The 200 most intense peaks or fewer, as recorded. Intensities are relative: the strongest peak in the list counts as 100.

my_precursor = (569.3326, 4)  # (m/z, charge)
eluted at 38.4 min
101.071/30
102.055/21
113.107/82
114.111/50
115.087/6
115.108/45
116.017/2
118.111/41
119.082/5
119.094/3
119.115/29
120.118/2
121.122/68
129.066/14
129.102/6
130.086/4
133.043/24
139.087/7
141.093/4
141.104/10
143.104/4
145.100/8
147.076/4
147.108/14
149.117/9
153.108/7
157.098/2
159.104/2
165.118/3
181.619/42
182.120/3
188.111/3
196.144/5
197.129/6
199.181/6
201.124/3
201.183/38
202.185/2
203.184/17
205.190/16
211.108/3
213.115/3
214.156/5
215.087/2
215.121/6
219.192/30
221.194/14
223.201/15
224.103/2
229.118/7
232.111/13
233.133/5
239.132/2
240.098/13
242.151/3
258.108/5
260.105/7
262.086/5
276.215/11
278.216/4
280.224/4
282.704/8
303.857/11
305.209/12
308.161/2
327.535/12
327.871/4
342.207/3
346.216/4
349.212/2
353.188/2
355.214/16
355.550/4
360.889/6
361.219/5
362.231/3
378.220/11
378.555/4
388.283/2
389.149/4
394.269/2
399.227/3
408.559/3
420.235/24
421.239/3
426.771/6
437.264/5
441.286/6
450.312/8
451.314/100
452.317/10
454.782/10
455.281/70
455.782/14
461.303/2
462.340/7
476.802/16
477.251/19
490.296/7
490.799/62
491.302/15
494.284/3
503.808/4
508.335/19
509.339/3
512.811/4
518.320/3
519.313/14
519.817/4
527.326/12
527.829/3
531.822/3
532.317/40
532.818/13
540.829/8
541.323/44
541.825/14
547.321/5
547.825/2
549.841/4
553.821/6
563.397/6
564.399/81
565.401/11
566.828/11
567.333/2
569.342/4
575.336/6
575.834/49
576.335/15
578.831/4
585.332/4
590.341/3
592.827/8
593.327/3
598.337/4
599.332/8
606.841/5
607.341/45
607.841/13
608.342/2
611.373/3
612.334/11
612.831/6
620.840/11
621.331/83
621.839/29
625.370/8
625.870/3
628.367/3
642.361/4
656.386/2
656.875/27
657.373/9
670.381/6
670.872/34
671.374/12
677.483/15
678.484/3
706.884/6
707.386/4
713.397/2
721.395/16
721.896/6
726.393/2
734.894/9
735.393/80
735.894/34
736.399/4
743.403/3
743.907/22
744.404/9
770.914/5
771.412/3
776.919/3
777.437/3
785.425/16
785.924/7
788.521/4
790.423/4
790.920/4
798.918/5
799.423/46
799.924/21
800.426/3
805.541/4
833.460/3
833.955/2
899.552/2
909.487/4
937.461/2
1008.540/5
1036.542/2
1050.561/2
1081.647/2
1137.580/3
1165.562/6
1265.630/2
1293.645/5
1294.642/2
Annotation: 451.31 is y1 +K(+304.21) | 564.40 is y2 +L | 282.70 is y2^2 | 677.48 is y3 +I | 805.54 is y4 +Q | 455.28 is b2^2 +(+304.21)-D(+57.02)K(+304.21) | 490.80 is b3^2 +A | 1081.65 is b4 +T | 541.32 is b4^2 | 670.87 is b6^2 +C(+57.02)V | 735.39 is b7^2 +E | 799.42 is b8^2 +Q | 788.52 is y4-NH3 | 532.32 is b4-H2O^2 | 612.33 is b5-H2O^2 | 726.39 is b7-H2O^2 | 790.42 is b8-H2O^2 | 201.12 is internal VE-CO | 211.11 is internal VE-H2O | 214.16 is internal QI-CO | 229.12 is internal VE | 232.11 is internal C(+57.02)V-CO | 240.10 is internal EQ-H2O | 242.15 is internal QI | 258.11 is internal EQ | 260.11 is internal C(+57.02)V | 262.09 is internal TC(+57.02) | 389.15 is internal C(+57.02)VE | 101.07 is imm. Q | 102.06 is imm. E | 133.04 is imm. C(cam) | 305.21 is tag ion | 113.11 is tag reporter | 114.11 is tag reporter | 115.11 is tag reporter | 118.11 is tag reporter | 119.12 is tag reporter | 120.12 is tag reporter | 121.12 is tag reporter | 452.32 is y1+i | 455.78 is b2^2+i | 491.30 is b3^2+i | 532.82 is b4-H2O^2+i | 541.83 is b4^2+i | 565.40 is y2+i | 612.83 is b5-H2O^2+i | 671.37 is b6^2+i | 678.48 is y3+i | 735.89 is b7^2+i | 736.40 is b7^2+2i | 790.92 is b8-H2O^2+i | 799.92 is b8^2+i | 800.43 is b8^2+2i
Candidate peptides:
* (+304.21)-D(+57.02)K(+304.21)ATC(+57.02)VEQILK(+304.21) - 75%
* anything else - 25%
Measured neutral mass: 2273.301 Da

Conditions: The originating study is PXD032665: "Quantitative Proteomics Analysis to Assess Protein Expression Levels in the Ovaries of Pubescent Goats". Taxon: Capra hircus. Sample details: strain: Anhui white goat; material: ovary; itraq mix: prepubertal and pubertal ovaries. Proteolysis was carried out with trypsin. For these measurements the instrument was Q Exactive HF.